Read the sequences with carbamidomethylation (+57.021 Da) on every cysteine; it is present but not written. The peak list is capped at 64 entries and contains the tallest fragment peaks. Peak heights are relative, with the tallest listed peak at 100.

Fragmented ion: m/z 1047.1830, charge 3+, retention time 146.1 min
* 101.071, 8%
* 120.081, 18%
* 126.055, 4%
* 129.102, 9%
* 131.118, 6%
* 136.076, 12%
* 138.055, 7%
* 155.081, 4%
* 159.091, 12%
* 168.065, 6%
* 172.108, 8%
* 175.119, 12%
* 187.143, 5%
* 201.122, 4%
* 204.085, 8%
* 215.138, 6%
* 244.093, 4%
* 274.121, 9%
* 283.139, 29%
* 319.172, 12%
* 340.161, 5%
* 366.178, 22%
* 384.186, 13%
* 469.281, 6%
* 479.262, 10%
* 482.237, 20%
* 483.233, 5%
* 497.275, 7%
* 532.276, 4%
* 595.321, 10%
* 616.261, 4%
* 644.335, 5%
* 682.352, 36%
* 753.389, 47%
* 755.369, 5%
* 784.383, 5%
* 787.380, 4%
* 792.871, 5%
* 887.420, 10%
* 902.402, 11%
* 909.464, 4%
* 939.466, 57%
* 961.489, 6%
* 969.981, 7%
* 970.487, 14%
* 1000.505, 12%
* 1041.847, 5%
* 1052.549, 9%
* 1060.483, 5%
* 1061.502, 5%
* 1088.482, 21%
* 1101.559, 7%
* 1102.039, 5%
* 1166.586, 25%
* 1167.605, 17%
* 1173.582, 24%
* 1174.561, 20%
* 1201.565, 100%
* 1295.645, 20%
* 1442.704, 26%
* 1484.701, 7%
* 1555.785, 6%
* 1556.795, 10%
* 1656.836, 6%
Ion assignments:
y1 +R 175.12
y3 +GS 319.17
y4 +Y 482.24
y5 +I 595.32
y6 +S 682.35
y7 +A 753.39
y8 +W 939.47
y9 +L 1052.55
y10 +N 1166.59
y11 +E 1295.65
y12 +F 1442.70
y13 +L 1555.79
y14 +T 1656.84
y17++ +PGQ 969.98
b2 +LC 274.12
b6 787.38
b7 +D 902.40
b8 +W 1088.48
b9 +L 1201.57
b13++ 792.87
a8 1060.48
int PG 155.08
int TL-CO 187.14
int SI 201.12
int TL 215.14
int EN 244.09
int PGQ 283.14
int PGQT 384.19
int PGQTLF 644.34
imm(Q) 101.07
imm(F) 120.08
imm(Y) 136.08
imm(W) 159.09
y17++ iso1 970.49
y13 iso1 1556.80
Possible identities:
- LCLEDRDWLPGQTLFENLWASIYGSR | 99%
Chemical formula: C142H211N37O42S
Monoisotopic mass: 3138.5233 Da
Precursor mass error: +1.2 ppm
Taxon: Mus musculus
Precursor neutral mass: 3138.527 Da
Stretches of unproven order: L1-C2, L3-R6, P10-Q12, G24-S25

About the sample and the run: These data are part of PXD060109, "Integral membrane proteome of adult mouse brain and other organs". Sample from Mus musculus. Sample conditions: genotype: wild type; material: spleen; extract: integral membrane fraction (carbonate-extracted); time: adult. The proteins were cleaved with trypsin.